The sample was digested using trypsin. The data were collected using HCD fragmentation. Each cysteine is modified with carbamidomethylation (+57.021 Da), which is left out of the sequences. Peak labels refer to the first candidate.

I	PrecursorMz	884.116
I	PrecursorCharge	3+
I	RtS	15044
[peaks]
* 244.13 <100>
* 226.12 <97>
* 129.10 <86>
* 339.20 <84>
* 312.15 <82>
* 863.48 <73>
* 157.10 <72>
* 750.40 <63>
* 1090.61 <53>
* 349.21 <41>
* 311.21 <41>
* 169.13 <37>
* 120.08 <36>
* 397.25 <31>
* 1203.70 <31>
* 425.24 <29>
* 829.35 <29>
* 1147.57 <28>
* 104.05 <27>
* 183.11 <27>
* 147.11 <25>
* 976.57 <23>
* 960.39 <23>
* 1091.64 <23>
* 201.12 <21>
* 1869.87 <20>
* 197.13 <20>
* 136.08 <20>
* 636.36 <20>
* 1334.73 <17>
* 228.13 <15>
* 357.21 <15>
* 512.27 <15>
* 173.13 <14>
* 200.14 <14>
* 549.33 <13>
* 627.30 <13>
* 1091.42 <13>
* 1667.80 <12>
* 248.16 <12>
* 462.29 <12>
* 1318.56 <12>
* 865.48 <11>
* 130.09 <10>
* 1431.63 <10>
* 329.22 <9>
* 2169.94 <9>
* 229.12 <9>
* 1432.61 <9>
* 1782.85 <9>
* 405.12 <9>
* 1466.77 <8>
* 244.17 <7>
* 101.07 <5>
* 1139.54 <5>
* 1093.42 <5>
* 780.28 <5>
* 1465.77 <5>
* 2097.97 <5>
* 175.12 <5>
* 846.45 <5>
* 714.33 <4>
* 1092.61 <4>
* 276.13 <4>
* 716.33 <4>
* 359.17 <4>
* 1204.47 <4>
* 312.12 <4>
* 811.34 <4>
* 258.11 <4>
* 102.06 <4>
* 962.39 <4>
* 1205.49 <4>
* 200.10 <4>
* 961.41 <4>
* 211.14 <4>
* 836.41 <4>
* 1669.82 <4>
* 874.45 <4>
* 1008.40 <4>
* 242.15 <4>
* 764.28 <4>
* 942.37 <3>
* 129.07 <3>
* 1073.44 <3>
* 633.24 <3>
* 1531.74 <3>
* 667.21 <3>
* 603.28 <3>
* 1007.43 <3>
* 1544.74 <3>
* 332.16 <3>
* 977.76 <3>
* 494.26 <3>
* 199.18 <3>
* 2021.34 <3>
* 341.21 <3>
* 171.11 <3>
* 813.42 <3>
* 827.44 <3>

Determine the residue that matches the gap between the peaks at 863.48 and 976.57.
Between the peaks lies a gap of 113.09, matching leucine or isoleucine (L/I), for which the residue mass is 113.08.

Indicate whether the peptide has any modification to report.
The answer is yes: carbamylation on the N-terminus.

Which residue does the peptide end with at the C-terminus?
K = lysine.

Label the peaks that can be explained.
147.11 [y1 +K]; 248.16 [y2 +T]; 349.21 [y3 +T]; 462.29 [y4 +I]; 549.33 [y5 +S]; 636.36 [y6 +S]; 750.40 [y7 +N]; 863.48 [y8 +I]; 976.57 [y9 +I]; 1090.61 [y10 +N]; 1203.70 [y11 +L]; 1334.73 [y12 +M]; 1465.77 [y13 +M]; 1782.85 [y16 +DSD]; 1869.87 [y17 +S]; 1147.57 [y21^2+]; 157.10 [b1 +[Carbamyl]-I]; 244.13 [b2 +S]; 357.21 [b3 +I]; 130.09 [y1-17]; 846.45 [y8-17]; 226.12 [b2-18]; 339.20 [b3-18]; 129.10 [a1]; 329.22 [a3]; 169.13 [internal PV-28]; 173.13 [internal SI-28]; 183.11 [internal SI-18]; 197.13 [internal PV]; 200.14 [internal LN-28]; 201.12 [internal SI]; 211.14 [internal IP]; 228.13 [internal LN]; 229.12 [internal DI]; 312.15 [internal PVD]; 359.17 [internal MLN]; 397.25 [internal SIPV]; 405.12 [internal SDSD]; 425.24 [internal IPVD]; 512.27 [internal PVDIS]; 627.30 [internal PVDISD]; 104.05 [Imm-M]; 1466.77 [y13 iso1]

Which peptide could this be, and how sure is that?
[Carbamyl]-ISIPVDISDSDMMLNIINSSITTK
Reliability: near certain
Competing matches: -

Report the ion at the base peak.
m/z 244.13 is b2: the first 2 residues (IS), charge 1+.